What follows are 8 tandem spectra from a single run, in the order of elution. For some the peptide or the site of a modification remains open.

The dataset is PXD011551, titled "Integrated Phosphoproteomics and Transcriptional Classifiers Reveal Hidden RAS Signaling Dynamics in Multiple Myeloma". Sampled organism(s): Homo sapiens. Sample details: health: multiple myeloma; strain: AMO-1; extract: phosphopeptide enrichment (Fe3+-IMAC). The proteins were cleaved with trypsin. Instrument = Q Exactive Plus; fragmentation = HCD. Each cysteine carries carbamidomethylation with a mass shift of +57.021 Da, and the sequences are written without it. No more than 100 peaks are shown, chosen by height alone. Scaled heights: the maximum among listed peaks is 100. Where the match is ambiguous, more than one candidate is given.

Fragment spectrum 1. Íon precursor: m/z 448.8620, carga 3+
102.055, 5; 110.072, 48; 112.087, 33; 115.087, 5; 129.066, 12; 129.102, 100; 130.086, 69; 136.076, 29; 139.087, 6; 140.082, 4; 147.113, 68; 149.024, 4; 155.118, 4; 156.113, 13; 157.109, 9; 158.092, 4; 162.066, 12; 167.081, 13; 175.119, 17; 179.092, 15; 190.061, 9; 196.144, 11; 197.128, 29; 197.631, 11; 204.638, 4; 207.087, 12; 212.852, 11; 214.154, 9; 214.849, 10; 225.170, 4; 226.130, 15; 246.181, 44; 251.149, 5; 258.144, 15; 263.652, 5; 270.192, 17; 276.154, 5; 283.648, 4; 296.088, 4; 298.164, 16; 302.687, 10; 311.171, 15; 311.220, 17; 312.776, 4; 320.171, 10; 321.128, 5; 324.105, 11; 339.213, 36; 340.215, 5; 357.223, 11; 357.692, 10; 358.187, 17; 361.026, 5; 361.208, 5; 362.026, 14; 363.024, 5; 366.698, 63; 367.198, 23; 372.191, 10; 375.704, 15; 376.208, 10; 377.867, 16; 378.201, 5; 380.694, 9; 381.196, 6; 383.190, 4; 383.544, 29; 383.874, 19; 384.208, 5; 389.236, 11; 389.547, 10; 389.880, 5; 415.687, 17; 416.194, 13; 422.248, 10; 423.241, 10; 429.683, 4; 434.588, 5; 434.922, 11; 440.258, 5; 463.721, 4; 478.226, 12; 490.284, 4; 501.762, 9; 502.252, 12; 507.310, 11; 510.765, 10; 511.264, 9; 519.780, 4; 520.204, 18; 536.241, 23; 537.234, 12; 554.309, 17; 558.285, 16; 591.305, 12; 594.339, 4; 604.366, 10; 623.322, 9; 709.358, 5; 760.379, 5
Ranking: {"RS[Phospho]LTNS[Phospho]HLEK": "probable", "RSLT[Phospho]NS[Phospho]HLEK": "outside chance"}
Same sequence; the site is what is uncertain.
Chemical formula: C49H87N17O23P2 | Mass error: +0.4 ppm | Bonds covered: 5 of 9 | Source protein: Sodium-coupled neutral amino acid symporter 1 (SLC38A1, Q9H2H9) | Precursor neutral mass: 1343.564 Da | Order not fixed by the main ion series: R1-S2, L3-S6
Ions assigned, taking the likeliest candidate:
| m/z | ion |
|---|---|
| 147.113 | y1+ |
| 276.154 | y2+ |
| 389.236 | y3+ |
| 263.652 | y4++ |
| 324.105 | b2+ |
| 129.102 | y1-H2O+ |
| 130.086 | y1-NH3+ |
| 258.144 | y2-H2O+ |
| 298.164 | y5-H3PO4++ |
| 709.358 | y6-H3PO4+ |
| 226.130 | b2-H3PO4+ |
| 339.213 | b3-H3PO4+ |
| 440.258 | b4-H3PO4+ |
| 554.309 | b5-H3PO4+ |
| 429.683 | b7-H3PO4++ |
| 416.194 | precursor-H3PO4+++ |
| 102.055 | E immonium |
| 110.072 | H immonium |
| 112.087 | R-NH3 immonium |
| 340.215 | b3-H3PO4+ iso1 |

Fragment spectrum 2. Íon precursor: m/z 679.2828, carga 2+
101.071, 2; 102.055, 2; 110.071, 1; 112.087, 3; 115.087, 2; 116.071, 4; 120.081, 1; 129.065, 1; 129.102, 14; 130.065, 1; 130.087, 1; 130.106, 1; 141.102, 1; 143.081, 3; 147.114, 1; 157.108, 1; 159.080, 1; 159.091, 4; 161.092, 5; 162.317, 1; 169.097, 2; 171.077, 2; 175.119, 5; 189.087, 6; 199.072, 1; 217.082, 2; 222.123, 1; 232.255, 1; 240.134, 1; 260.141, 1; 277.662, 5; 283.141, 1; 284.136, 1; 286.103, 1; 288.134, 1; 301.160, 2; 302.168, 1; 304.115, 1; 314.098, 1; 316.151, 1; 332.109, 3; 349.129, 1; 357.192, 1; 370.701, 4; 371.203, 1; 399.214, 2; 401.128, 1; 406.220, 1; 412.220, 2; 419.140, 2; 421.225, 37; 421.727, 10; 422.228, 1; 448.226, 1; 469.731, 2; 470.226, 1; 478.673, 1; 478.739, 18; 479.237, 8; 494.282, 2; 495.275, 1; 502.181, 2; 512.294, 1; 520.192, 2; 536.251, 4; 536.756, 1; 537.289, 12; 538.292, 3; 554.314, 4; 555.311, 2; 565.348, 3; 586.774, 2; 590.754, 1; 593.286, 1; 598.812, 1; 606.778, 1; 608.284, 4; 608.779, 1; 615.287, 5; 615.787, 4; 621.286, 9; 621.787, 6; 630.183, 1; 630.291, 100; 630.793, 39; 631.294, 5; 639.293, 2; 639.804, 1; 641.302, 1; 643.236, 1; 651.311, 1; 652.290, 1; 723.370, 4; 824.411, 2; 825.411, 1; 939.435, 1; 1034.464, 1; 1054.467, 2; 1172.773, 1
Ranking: {"STDDTWPRGS[Phospho]R": "secure"}
Chemical formula: C52H81N18O23P | Mass error: +3.7 ppm | Bonds covered: 6 of 10 | Source protein: Rab11 family-interacting protein 5 (RAB11FIP5, Q9BXF6) | Precursor neutral mass: 1356.551 Da | Order not fixed by the main ion series: S1-T2, P7-S10
Ions assigned:
| m/z | ion |
|---|---|
| 175.119 | y1+ |
| 652.290 | y5+ |
| 939.435 | y7+ |
| 1054.467 | y8+ |
| 189.087 | b2+ |
| 304.115 | b3+ |
| 419.140 | b4+ |
| 520.192 | b5+ |
| 157.108 | y1-H2O+ |
| 301.160 | y3-H3PO4+ |
| 554.314 | y5-H3PO4+ |
| 277.662 | y5-H3PO4++ |
| 370.701 | y6-H3PO4++ |
| 421.225 | y7-H3PO4++ |
| 478.739 | y8-H3PO4++ |
| 536.251 | y9-H3PO4++ |
| 586.774 | y10-H3PO4++ |
| 171.077 | b2-H2O+ |
| 286.103 | b3-H2O+ |
| 401.128 | b4-H2O+ |
| 502.181 | b5-H2O+ |
| 161.092 | a2+ |
| 630.291 | precursor-H3PO4++ |
| 199.072 | internal TD-H2O |
| 217.082 | internal TD |
| 260.141 | internal TW-CO |
| 288.134 | internal TW |
| 314.098 | internal TDD-H2O |
| 332.109 | internal TDD |
| 112.087 | R-NH3 immonium |
| 159.091 | W immonium |
| 371.203 | y6-H3PO4++ iso1 |
| 421.727 | y7-H3PO4++ iso1 |
| 422.228 | y7-H3PO4++ iso2 |
| 479.237 | y8-H3PO4++ iso1 |
| 536.756 | y9-H3PO4++ iso1 |
| 630.793 | precursor-H3PO4++ iso1 |
| 631.294 | precursor-H3PO4++ iso2 |

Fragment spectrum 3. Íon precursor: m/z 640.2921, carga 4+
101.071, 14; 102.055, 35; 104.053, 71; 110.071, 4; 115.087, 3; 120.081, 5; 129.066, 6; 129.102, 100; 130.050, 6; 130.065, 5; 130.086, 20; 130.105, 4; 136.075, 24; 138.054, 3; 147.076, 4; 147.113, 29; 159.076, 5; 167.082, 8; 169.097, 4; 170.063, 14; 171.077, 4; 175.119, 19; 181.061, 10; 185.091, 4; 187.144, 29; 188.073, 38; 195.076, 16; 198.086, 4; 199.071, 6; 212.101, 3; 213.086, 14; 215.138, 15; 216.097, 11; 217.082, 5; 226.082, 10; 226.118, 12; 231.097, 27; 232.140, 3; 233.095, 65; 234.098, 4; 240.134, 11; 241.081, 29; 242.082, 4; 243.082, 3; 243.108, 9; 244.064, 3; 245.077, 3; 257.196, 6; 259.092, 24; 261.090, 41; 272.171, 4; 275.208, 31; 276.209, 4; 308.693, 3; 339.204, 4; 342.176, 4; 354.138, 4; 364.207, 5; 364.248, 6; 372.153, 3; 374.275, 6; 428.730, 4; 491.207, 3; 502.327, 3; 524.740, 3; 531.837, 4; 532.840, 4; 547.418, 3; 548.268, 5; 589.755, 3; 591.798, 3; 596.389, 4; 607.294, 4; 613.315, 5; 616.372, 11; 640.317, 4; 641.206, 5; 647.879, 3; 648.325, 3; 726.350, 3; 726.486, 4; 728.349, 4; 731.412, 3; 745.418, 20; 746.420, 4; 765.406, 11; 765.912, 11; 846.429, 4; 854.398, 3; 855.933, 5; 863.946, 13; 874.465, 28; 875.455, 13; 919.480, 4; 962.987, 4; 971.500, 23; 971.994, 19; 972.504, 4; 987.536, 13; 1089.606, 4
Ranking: {"MEEESQS[Phospho]QGRDLTLEENQVKK": "favoured", "MEEES[Phospho]QSQGRDLTLEENQVKK": "outside chance", "MEEESQSQGRDLT[Phospho]LEENQVKK": "outside chance"}
Same sequence; the site is what is uncertain.
Source protein: Structural maintenance of chromosomes protein 1A (SMC1A, Q14683) | Precursor neutral mass: 2557.139 Da
Ions assigned, taking the likeliest candidate:
| m/z | ion |
|---|---|
| 147.113 | y1+ |
| 275.208 | y2+ |
| 374.275 | y3+ |
| 502.327 | y4+ |
| 616.372 | y5+ |
| 308.693 | y5++ |
| 745.418 | y6+ |
| 874.465 | y7+ |
| 987.536 | y8+ |
| 765.406 | y13++ |
| 261.090 | b2+ |
| 129.102 | y1-H2O+ |
| 130.086 | y1-NH3+ |
| 257.196 | y2-H2O+ |
| 364.207 | y6-H2O++ |
| 428.730 | y7-H2O++ |
| 863.946 | y15-H3PO4++ |
| 971.500 | y17-H3PO4++ |
| 243.082 | b2-H2O+ |
| 233.095 | a2+ |
| 342.176 | internal NQV |
| 354.138 | internal ENQ-H2O |
| 372.153 | internal ENQ |
| 101.071 | Q immonium |
| 102.055 | E immonium |
| 104.053 | M immonium |
| 234.098 | a2+ iso1 |
| 276.209 | y2+ iso1 |
| 746.420 | y6+ iso1 |
| 765.912 | y13++ iso1 |
| 971.994 | y17-H3PO4++ iso1 |
| 972.504 | y17-H3PO4++ iso2 |

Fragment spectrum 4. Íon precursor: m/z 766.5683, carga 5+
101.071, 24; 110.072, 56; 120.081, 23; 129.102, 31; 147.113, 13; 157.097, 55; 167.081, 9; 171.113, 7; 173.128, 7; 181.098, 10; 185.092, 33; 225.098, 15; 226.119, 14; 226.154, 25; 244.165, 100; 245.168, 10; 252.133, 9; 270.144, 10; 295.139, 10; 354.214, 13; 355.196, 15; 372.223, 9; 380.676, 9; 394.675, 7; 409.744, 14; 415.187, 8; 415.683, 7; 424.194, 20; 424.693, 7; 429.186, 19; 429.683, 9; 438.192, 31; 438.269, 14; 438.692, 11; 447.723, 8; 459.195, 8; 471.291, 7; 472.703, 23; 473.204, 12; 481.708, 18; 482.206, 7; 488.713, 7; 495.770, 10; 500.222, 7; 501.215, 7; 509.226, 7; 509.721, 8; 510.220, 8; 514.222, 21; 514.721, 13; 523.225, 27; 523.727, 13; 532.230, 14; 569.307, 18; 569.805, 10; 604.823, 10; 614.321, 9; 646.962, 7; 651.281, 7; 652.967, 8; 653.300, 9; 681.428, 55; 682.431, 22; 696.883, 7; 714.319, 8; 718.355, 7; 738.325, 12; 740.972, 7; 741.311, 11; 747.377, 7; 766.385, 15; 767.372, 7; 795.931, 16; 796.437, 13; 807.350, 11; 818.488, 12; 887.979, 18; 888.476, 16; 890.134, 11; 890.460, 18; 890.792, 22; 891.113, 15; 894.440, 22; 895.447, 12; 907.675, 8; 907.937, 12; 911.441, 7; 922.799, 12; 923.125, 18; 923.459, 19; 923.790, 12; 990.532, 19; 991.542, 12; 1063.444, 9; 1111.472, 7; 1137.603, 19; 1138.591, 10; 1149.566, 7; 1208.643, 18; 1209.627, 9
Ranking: {"SPQNSHSHSTPSSSVRPNS[Phospho]PSPTALAFGDHPIVQPK": "uncertain", "SPQNSHSHSTPSS[Phospho]SVRPNSPSPTALAFGDHPIVQPK": "outside chance", "SPQNSHSHSTPS[Phospho]SSVRPNSPSPTALAFGDHPIVQPK": "outside chance", "SPQNSHSHSTPSSS[Phospho]VRPNSPSPTALAFGDHPIVQPK": "outside chance"}
Same sequence; the site is what is uncertain.
Source protein: Serine/threonine-protein kinase tousled-like 1 (TLK1, Q9UKI8) | Precursor neutral mass: 3827.805 Da
Ions assigned, taking the likeliest candidate:
| m/z | ion |
|---|---|
| 147.113 | y1+ |
| 244.165 | y2+ |
| 372.223 | y3+ |
| 471.291 | y4+ |
| 681.428 | y6+ |
| 818.488 | y7+ |
| 409.744 | y7++ |
| 990.532 | y9+ |
| 495.770 | y9++ |
| 1137.603 | y10+ |
| 569.307 | y10++ |
| 1208.643 | y11+ |
| 604.823 | y11++ |
| 696.883 | y13++ |
| 795.931 | y15++ |
| 887.979 | y17++ |
| 718.355 | y20+++ |
| 922.799 | y26+++ |
| 185.092 | b2+ |
| 514.222 | b5+ |
| 651.281 | b6+ |
| 738.325 | b7+ |
| 438.192 | b8++ |
| 481.708 | b9++ |
| 1063.444 | b10+ |
| 532.230 | b10++ |
| 129.102 | y1-H2O+ |
| 226.154 | y2-H2O+ |
| 354.214 | y3-H2O+ |
| 355.196 | y3-NH3+ |
| 167.081 | b2-H2O+ |
| 295.139 | b3-H2O+ |
| 429.186 | b8-H2O++ |
| 472.703 | b9-H2O++ |
| 523.225 | b10-H2O++ |
| 1111.472 | b21-NH3++ |
| 157.097 | a2+ |
| 225.098 | internal SH |
| 226.119 | internal PQ |
| 252.133 | internal PTA-H2O |
| 270.144 | internal PTA |
| 438.269 | internal PIVQ |
| 614.321 | internal PSSSVR |
| 101.071 | Q immonium |
| 110.072 | H immonium |
| 120.081 | F immonium |
| 245.168 | y2+ iso1 |
| 429.683 | b8-H2O++ iso1 |
| 438.692 | b8++ iso1 |
| 473.204 | b9-H2O++ iso1 |
| 482.206 | b9++ iso1 |
| 523.727 | b10-H2O++ iso1 |
| 569.805 | y10++ iso1 |
| 682.431 | y6+ iso1 |
| 796.437 | y15++ iso1 |
| 888.476 | y17++ iso1 |
| 991.542 | y9+ iso1 |

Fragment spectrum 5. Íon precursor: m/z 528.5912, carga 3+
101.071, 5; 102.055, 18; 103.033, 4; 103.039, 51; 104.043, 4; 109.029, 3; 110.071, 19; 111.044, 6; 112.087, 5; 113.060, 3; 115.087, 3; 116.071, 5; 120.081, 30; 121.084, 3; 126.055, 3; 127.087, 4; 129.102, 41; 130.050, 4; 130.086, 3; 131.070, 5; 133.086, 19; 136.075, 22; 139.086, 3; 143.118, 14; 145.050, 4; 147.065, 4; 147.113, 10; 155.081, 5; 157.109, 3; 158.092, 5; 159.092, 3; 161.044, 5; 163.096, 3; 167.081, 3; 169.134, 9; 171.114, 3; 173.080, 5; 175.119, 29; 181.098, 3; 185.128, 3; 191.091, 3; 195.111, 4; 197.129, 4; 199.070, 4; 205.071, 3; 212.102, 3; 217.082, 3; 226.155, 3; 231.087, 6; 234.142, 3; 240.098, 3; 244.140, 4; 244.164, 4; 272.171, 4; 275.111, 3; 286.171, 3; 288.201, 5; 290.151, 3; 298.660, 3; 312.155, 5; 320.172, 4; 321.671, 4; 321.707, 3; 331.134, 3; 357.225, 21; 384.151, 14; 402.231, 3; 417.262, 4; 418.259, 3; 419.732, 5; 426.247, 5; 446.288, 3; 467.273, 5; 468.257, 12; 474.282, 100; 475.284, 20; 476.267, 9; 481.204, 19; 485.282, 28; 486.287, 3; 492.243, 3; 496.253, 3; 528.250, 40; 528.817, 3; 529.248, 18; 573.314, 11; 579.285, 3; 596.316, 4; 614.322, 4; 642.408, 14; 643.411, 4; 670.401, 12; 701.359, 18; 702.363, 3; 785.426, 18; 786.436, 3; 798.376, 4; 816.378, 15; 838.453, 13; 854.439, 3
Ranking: {"RLFGPVDSEQLS[Phospho]R": "secure"}
Chemical formula: C65H107N20O24P | Mass error: +0.8 ppm | Bonds covered: 6 of 12 | Source protein: Cyclin-dependent kinase inhibitor 1 (CDKN1A, P38936) | Precursor neutral mass: 1582.752 Da | Order not fixed by the main ion series: R1-F3, S8-S12
Ions assigned:
| m/z | ion |
|---|---|
| 175.119 | y1+ |
| 417.262 | b3+ |
| 474.282 | b4+ |
| 286.171 | b5++ |
| 670.401 | b6+ |
| 785.426 | b7+ |
| 157.109 | y1-H2O+ |
| 158.092 | y1-NH3+ |
| 244.140 | y2-H3PO4+ |
| 357.225 | y3-H3PO4+ |
| 485.282 | y4-H3PO4+ |
| 614.322 | y5-H3PO4+ |
| 701.359 | y6-H3PO4+ |
| 816.378 | y7-H3PO4+ |
| 127.087 | b2-NH3++ |
| 854.439 | b8-H2O+ |
| 492.243 | b9-H2O++ |
| 446.288 | a4+ |
| 642.408 | a6+ |
| 312.155 | internal PVD |
| 101.071 | Q immonium |
| 102.055 | E immonium |
| 112.087 | R-NH3 immonium |
| 120.081 | F immonium |
| 121.084 | F immonium iso1 |
| 475.284 | b4+ iso1 |
| 486.287 | y4-H3PO4+ iso1 |
| 643.411 | a6+ iso1 |
| 702.363 | y6-H3PO4+ iso1 |
| 786.436 | b7+ iso1 |

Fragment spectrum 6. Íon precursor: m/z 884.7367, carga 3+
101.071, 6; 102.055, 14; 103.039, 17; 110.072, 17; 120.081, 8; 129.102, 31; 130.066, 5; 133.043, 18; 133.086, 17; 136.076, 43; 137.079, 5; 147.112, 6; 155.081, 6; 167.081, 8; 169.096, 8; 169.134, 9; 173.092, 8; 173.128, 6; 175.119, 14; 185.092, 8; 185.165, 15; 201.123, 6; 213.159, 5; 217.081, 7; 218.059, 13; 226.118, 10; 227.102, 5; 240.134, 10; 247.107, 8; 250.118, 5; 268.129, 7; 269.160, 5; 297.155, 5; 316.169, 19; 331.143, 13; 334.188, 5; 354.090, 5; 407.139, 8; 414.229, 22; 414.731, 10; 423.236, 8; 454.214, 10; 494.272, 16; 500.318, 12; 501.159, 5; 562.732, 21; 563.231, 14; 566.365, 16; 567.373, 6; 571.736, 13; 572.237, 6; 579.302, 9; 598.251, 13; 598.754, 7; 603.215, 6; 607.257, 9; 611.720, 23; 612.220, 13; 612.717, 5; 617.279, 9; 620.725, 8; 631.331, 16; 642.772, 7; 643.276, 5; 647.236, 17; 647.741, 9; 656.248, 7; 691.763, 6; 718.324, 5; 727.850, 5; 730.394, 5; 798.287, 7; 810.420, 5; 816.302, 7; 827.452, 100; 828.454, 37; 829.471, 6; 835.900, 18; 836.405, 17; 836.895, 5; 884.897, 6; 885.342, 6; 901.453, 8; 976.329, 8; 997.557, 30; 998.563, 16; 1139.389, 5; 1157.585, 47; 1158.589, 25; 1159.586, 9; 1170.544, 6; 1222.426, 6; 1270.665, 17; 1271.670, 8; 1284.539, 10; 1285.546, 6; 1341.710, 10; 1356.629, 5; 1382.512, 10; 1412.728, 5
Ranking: {"RNNS[Phospho]YTCYTAAICGLPVHATFR": "secure"}
Chemical formula: C111H171N34O36PS2 | Mass error: +4.1 ppm | Bonds covered: 14 of 21 | Source protein: Sodium-dependent phosphate transporter 2 (SLC20A2, Q08357) | Precursor neutral mass: 2651.188 Da | Order not fixed by the main ion series: R1-T6, G14-L15, T20-F21
Ions assigned:
| m/z | ion |
|---|---|
| 175.119 | y1+ |
| 423.236 | y3+ |
| 494.272 | y4+ |
| 631.331 | y5+ |
| 316.169 | y5++ |
| 730.394 | y6+ |
| 827.452 | y7+ |
| 414.229 | y7++ |
| 997.557 | y9+ |
| 1157.585 | y10+ |
| 579.302 | y10++ |
| 1270.665 | y11+ |
| 1341.710 | y12+ |
| 1412.728 | y13+ |
| 816.302 | b6+ |
| 976.329 | b7+ |
| 1139.389 | b8+ |
| 620.725 | b9++ |
| 656.248 | b10++ |
| 1382.512 | b11+ |
| 691.763 | b11++ |
| 810.420 | y7-NH3+ |
| 454.214 | b4-H3PO4+ |
| 617.279 | b5-H3PO4+ |
| 718.324 | b6-H3PO4+ |
| 798.287 | b6-H2O+ |
| 1222.426 | b9-H2O+ |
| 571.736 | b9-H3PO4++ |
| 611.720 | b9-H2O++ |
| 607.257 | b10-H3PO4++ |
| 647.236 | b10-H2O++ |
| 1284.539 | b11-H3PO4+ |
| 642.772 | b11-H3PO4++ |
| 155.081 | internal TA-H2O |
| 173.092 | internal TA |
| 218.059 | internal CG |
| 331.143 | internal ICG |
| 334.188 | internal PVH |
| 110.072 | H immonium |
| 120.081 | F immonium |
| 133.043 | C(cam) immonium |
| 136.076 | Y immonium |
| 137.079 | Y immonium iso1 |
| 414.731 | y7++ iso1 |
| 572.237 | b9-H3PO4++ iso1 |
| 612.220 | b9-H2O++ iso1 |
| 612.717 | b9-H2O++ iso2 |
| 643.276 | b11-H3PO4++ iso1 |
| 647.741 | b10-H2O++ iso1 |
| 828.454 | y7+ iso1 |
| 998.563 | y9+ iso1 |
| 1158.589 | y10+ iso1 |
| 1159.586 | y10+ iso2 |
| 1271.670 | y11+ iso1 |
| 1285.546 | b11-H3PO4+ iso1 |

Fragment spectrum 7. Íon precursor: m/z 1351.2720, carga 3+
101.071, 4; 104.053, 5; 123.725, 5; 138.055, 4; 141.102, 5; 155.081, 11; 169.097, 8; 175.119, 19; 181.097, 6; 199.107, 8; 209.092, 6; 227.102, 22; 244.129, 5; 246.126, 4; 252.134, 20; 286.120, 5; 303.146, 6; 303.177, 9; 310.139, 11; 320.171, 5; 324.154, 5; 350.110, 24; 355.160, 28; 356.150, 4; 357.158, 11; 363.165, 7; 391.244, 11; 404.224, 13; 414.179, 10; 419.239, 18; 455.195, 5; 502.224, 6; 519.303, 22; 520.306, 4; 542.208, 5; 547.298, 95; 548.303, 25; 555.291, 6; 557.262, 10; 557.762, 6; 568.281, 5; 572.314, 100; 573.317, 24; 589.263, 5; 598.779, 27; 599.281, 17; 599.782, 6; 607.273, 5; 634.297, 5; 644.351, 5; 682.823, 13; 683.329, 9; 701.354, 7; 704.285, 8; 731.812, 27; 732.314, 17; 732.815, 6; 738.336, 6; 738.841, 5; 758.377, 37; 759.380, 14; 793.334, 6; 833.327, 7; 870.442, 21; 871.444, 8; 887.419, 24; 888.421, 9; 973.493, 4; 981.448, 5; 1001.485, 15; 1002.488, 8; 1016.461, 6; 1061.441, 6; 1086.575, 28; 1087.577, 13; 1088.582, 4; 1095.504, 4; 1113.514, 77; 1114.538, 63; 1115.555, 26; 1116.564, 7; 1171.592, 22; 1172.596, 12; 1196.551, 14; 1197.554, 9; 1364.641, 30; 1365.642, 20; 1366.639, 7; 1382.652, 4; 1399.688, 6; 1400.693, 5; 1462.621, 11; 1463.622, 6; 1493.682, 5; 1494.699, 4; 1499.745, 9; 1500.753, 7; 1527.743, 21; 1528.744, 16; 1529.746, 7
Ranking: {"RYVEPPEMIGPM[Oxidation]LPEQFSDEVEPAT[Phospho]PEEGEPATQR": "probable"}
Chemical formula: C172H264N43O64PS2 | Mass error: +0.9 ppm | Bonds covered: 13 of 34 | Source protein: G antigen 10 (GAGE10, A6NGK3) | Precursor neutral mass: 4050.794 Da | Order not fixed by the main ion series: R1-Y2, E4-I9, G10-E22, P23-T25, P31-A32
Ions assigned:
| m/z | ion |
|---|---|
| 175.119 | y1+ |
| 303.177 | y2+ |
| 404.224 | y3+ |
| 572.314 | y5+ |
| 701.354 | y6+ |
| 758.377 | y7+ |
| 887.419 | y8+ |
| 1016.461 | y9+ |
| 1113.514 | y10+ |
| 557.262 | y10++ |
| 1462.621 | y13+ |
| 731.812 | y13++ |
| 320.171 | b2+ |
| 419.239 | b3+ |
| 1115.555 | b9+ |
| 555.291 | y5-NH3+ |
| 1095.504 | y10-H2O+ |
| 1196.551 | y11-H3PO4+ |
| 598.779 | y11-H3PO4++ |
| 634.297 | y12-H3PO4++ |
| 1364.641 | y13-H3PO4+ |
| 682.823 | y13-H3PO4++ |
| 1493.682 | y14-H3PO4+ |
| 303.146 | b2-NH3+ |
| 391.244 | a3+ |
| 141.102 | internal PA-CO |
| 155.081 | internal GP |
| 169.097 | internal PA |
| 199.107 | internal EP-CO |
| 209.092 | internal EP-H2O |
| 227.102 | internal EP |
| 324.154 | internal EPP |
| 350.110 | internal PAT[Phospho] |
| 355.160 | internal PEQ |
| 363.165 | internal QFS |
| 455.195 | internal PPEM |
| 542.208 | internal PEEGE |
| 568.281 | internal PPEMI |
| 589.263 | internal PEQFS |
| 704.285 | internal PEQFSD |
| 101.071 | Q immonium |
| 104.053 | M immonium |
| 557.762 | y10++ iso1 |
| 573.317 | y5+ iso1 |
| 599.281 | y11-H3PO4++ iso1 |
| 599.782 | y11-H3PO4++ iso2 |
| 683.329 | y13-H3PO4++ iso1 |
| 732.314 | y13++ iso1 |
| 732.815 | y13++ iso2 |
| 759.380 | y7+ iso1 |
| 888.421 | y8+ iso1 |
| 1116.564 | b9+ iso1 |
| 1197.554 | y11-H3PO4+ iso1 |
| 1365.642 | y13-H3PO4+ iso1 |
| 1366.639 | y13-H3PO4+ iso2 |
| 1463.622 | y13+ iso1 |

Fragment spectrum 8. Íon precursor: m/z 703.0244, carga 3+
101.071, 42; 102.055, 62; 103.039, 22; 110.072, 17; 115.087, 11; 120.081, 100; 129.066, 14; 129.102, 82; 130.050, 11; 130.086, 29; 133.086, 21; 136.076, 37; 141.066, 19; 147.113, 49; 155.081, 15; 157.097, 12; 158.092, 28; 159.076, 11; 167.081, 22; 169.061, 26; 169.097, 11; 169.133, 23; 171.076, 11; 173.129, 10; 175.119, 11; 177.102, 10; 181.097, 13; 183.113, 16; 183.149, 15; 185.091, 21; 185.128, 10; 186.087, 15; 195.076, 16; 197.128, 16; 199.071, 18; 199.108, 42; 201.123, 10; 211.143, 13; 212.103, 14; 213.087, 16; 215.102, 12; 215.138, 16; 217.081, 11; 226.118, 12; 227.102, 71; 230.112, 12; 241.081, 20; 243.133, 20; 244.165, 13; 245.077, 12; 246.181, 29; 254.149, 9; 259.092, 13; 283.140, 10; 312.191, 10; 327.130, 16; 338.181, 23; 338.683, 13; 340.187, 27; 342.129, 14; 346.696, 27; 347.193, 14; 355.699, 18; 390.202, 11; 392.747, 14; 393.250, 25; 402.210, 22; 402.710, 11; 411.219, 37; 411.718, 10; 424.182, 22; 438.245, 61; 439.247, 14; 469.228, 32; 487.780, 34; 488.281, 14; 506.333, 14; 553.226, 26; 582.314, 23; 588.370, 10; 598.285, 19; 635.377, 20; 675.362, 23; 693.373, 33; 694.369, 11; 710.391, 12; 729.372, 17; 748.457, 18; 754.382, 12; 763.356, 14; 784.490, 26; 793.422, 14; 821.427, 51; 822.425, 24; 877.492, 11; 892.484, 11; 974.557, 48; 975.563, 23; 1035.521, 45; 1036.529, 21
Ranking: {"[Acetyl]-S[Phospho]GLRPGTQVDPEIELFVK": "probable", "[Acetyl]-SGLRPGT[Phospho]QVDPEIELFVK": "outside chance"}
Same sequence; the site is what is uncertain.
Chemical formula: C91H148N23O32P | Mass error: +5.5 ppm | Bonds covered: 8 of 17 | Source protein: Chloride intracellular channel protein 2 (CLIC2, O15247) | Precursor neutral mass: 2106.051 Da | Order not fixed by the main ion series: S1-D10
Ions assigned, taking the likeliest candidate:
| m/z | ion |
|---|---|
| 147.113 | y1+ |
| 246.181 | y2+ |
| 393.250 | y3+ |
| 197.128 | y3++ |
| 506.333 | y4+ |
| 635.377 | y5+ |
| 748.457 | y6+ |
| 877.492 | y7+ |
| 974.557 | y8+ |
| 487.780 | y8++ |
| 129.102 | y1-H2O+ |
| 130.086 | y1-NH3+ |
| 729.372 | y13-NH3++ |
| 169.061 | b2-H3PO4+ |
| 438.245 | b4-H3PO4+ |
| 693.373 | b7-H3PO4+ |
| 821.427 | b8-H3PO4+ |
| 411.219 | b8-H3PO4++ |
| 1035.521 | b10-H3PO4+ |
| 340.187 | internal PEI |
| 342.129 | internal DPE |
| 390.202 | internal ELF |
| 469.228 | internal PEIE |
| 582.314 | internal PEIEL |
| 598.285 | internal PGTQVD |
| 101.071 | Q immonium |
| 102.055 | E immonium |
| 120.081 | F immonium |
| 411.718 | b8-H3PO4++ iso1 |
| 439.247 | b4-H3PO4+ iso1 |
| 488.281 | y8++ iso1 |
| 822.425 | b8-H3PO4+ iso1 |
| 975.563 | y8+ iso1 |
| 1036.529 | b10-H3PO4+ iso1 |